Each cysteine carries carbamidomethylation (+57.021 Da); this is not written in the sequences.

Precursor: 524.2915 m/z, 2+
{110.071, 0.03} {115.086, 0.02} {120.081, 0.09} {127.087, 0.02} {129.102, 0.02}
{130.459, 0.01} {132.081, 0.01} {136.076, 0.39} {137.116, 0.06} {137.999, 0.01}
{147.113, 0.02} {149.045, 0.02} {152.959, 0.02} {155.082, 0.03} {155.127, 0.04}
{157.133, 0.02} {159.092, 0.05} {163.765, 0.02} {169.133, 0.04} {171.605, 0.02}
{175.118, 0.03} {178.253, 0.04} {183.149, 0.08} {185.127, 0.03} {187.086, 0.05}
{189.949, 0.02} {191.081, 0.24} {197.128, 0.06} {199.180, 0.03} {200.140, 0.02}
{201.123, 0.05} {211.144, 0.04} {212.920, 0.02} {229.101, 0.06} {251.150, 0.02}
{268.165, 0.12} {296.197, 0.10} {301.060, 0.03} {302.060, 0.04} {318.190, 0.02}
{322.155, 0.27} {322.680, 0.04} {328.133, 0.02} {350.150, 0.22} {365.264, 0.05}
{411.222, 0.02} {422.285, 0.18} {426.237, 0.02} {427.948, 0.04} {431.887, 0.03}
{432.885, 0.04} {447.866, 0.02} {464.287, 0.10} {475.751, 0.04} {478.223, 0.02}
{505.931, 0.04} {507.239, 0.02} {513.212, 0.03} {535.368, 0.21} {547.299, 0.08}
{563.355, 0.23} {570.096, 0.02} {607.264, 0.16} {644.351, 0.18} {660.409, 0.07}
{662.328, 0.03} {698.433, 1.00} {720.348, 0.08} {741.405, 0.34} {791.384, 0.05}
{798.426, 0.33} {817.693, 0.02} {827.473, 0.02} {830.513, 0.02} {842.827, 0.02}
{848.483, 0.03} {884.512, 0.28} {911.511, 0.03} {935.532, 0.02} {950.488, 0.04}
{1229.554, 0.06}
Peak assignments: 155.127 [y1], 365.264 [y3], 422.285 [y4], 535.368 [y5], 698.433 [y6], 884.512 [y7], 350.150 [b2], 513.212 [b3], 137.116 [y1-H2O], 322.155 [a2], 127.087 [int. GP-CO], 155.082 [int. GP], 183.149 [int. PL-CO], 211.144 [int. PL], 268.165 [int. LGP], 136.076 [imm(Y)], 159.092 [imm(W)]
Candidate: YWYLGPLK[+8.0142]
Conf.: confident, 99%
Mods: a heavy SILAC label on K8; Elemental formula: C48[13C]6H74N8[15N]2O11; Error: +0.4 ppm; Bonds covered: 6 of 7; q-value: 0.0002; Protein match: Acylglycerol kinase, mitochondrial (AGK, Q53H12); Protein positions: 224-231; Taxon: Homo sapiens; Observed mass: 1046.568 Da

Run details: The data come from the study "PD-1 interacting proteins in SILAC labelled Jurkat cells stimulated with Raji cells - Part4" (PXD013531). Sample organism: Homo sapiens. Protease for the digest: trypsin. The data come from Orbitrap Fusion Lumos. Fragment peaks have been charge-reduced to 1+ wherever their charge could be determined.